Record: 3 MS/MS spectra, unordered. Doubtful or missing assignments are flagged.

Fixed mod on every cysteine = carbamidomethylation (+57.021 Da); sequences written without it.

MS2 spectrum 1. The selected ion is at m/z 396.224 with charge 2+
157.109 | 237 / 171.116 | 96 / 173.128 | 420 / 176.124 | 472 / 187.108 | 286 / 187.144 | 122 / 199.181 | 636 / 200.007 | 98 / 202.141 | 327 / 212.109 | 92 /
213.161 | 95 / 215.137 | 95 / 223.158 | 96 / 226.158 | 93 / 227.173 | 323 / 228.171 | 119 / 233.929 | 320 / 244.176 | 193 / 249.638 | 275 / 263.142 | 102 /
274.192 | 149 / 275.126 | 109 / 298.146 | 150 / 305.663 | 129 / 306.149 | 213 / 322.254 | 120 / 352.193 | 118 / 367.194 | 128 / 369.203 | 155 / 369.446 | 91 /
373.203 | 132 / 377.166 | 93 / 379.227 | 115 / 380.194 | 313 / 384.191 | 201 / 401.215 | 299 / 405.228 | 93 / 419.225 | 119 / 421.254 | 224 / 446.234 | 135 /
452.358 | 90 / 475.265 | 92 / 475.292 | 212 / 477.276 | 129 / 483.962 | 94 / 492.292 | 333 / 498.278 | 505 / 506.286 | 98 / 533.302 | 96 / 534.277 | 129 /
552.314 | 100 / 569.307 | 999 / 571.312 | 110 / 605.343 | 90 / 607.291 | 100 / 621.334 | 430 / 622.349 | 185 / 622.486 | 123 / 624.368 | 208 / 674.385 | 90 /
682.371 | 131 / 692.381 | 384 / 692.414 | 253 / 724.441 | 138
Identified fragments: 274.192 is y(2) | 421.254 is y(3) | 492.292 is y(4) | 621.334 is y(5) | 692.381 is y(6) | 171.116 is b(2) | 157.109 is y(1)-H2O | 475.265 is y(4)-NH3
Candidates:
1) VAEAFVR	90%

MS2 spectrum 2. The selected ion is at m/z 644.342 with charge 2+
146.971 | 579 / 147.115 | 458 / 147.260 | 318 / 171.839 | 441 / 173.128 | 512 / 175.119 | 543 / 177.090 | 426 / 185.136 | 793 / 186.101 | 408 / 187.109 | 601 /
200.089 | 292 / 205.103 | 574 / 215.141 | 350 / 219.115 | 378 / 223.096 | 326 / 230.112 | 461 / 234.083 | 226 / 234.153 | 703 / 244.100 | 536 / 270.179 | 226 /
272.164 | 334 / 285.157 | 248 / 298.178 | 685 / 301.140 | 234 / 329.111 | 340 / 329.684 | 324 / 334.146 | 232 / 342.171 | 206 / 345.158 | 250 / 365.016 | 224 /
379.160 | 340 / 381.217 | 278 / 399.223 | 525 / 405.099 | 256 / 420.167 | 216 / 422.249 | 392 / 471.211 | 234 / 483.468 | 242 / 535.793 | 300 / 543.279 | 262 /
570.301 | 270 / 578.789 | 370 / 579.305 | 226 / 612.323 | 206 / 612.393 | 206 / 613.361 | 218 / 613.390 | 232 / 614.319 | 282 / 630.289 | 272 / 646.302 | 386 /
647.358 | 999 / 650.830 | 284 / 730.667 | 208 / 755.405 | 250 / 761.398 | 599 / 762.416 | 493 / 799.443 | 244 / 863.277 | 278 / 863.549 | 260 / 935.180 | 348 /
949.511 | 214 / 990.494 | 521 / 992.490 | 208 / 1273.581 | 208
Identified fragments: 147.115 is y(1) | 422.249 is y(3) | 647.358 is y(5) | 761.398 is y(6) | 990.494 is y(8) | 298.178 is b(3) | 399.223 is b(4) | 579.305 is y(10)-NH3++ | 381.217 is b(4)-H2O | 270.179 is a(3)
Candidates:
1) (ac)-AALTQNPQFQK	95%

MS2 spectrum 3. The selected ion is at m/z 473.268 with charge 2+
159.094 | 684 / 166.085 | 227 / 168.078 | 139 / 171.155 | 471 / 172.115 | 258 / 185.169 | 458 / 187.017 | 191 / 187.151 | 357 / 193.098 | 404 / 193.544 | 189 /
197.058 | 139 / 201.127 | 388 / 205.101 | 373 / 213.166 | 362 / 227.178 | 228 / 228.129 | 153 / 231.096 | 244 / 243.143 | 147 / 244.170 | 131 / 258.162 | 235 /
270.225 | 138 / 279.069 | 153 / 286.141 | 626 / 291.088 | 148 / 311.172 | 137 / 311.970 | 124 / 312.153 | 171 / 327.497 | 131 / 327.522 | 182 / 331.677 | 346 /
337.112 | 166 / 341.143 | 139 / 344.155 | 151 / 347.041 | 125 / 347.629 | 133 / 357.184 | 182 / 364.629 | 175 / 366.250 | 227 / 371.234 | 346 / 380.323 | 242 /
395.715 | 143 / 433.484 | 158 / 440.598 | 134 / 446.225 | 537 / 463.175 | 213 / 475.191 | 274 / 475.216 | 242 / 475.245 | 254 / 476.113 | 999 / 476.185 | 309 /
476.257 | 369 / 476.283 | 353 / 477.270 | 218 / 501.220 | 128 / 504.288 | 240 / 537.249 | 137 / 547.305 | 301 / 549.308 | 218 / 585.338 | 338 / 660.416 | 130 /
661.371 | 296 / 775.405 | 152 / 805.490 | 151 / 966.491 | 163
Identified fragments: 476.257 is y(4) | 547.305 is y(5) | 775.405 is y(7) | 286.141 is b(3) | 549.308 is b(6)-H2O
Candidates:
1) LGDLAPGFR	60%

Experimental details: The protease used was trypsin.